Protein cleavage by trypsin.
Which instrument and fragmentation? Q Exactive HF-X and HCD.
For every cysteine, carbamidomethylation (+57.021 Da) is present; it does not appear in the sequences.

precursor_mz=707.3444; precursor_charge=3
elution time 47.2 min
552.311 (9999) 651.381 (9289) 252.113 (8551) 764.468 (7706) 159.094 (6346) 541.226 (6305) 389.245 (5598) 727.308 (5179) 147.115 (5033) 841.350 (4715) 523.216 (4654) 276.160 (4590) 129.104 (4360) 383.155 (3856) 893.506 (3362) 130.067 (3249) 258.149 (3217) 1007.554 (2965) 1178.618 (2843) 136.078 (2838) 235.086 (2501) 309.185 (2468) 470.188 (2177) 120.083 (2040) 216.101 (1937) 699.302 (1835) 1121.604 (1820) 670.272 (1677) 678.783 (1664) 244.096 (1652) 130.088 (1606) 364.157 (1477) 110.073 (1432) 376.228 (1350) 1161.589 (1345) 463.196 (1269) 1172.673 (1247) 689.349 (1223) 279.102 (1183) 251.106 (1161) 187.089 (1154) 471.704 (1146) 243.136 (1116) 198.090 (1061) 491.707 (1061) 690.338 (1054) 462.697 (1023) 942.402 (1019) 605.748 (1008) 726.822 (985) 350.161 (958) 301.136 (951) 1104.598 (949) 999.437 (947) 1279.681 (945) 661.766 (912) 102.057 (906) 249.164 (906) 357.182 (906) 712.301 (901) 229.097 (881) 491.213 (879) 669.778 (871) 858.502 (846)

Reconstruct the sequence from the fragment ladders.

Charge 3+ and m/z 707.3444 put the neutral mass of the precursor at 2119.011 Da.

y ions read from the C-terminal end; the starting point is water plus a proton (19.018):
y1 147.115: +128.097 = K
y2 276.160: +129.045 = E
y3 389.245: +113.085 = L/I
y4 552.311: +163.066 = Y
y5 651.381: +99.070 = V
y6 764.468: +113.087 = L/I
y7 893.506: +129.038 = E
y8 1007.554: +114.048 = N
y9 1121.604: +114.050 = N
y10 1178.618: +57.014 = G
y11 1279.681: +101.063 = T
What remains between the final y ion and the whole peptide (MH+)? 840.34 = a gap of unknown composition

b ladder from the N-terminus, baseline proton = 1.007:
b2 252.113: +251.106 = a gap consistent with H + N
b3 383.155: +131.042 = M
b4 470.188: +87.033 = S
b5 541.226: +71.038 = A
b6 727.308: +186.082 = W
b7 841.350: +114.042 = N
b8 942.402: +101.052 = T

From these steps alone: [251.106]MSAWNTGNNELVYLEK. Read L as L or I.

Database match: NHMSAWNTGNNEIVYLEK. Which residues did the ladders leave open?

- NH: calculated 251.102, observed 251.106
Whole peptide: calculated 2118.979 Da, measured 2119.011.

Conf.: 99%
Interpreted peaks:
immonium E	102.057
immonium H	110.073
y1-H2O	129.104
y1-NH3	130.088
immonium Y	136.078
y1	147.115
immonium W	159.094
int(NT-H2O)	198.090
int(NT)	216.101
int(NN)	229.097
b2-NH3	235.086
int(EI)	243.136
int(NE)	244.096
b2	252.113
y2-H2O	258.149
y2	276.160
int(WN)	301.136
int(NEI)	357.182
b6++	364.157
int(IVY)	376.228
b3	383.155
y3	389.245
b8-H2O++	462.697
b8-NH3++	463.196
b4	470.188
b8++	471.704
b9-H2O++	491.213
b9-NH3++	491.707
b5-H2O	523.216
b5	541.226
y4	552.311
b11-NH3++	605.748
y5	651.381
b12-H2O++	669.778
b12-NH3++	670.272
b12++	678.783
b6	727.308
y6	764.468
b7	841.350
y7	893.506
b8	942.402
y8	1007.554
y9	1121.604
y10-NH3	1161.589
y10	1178.618
y11	1279.681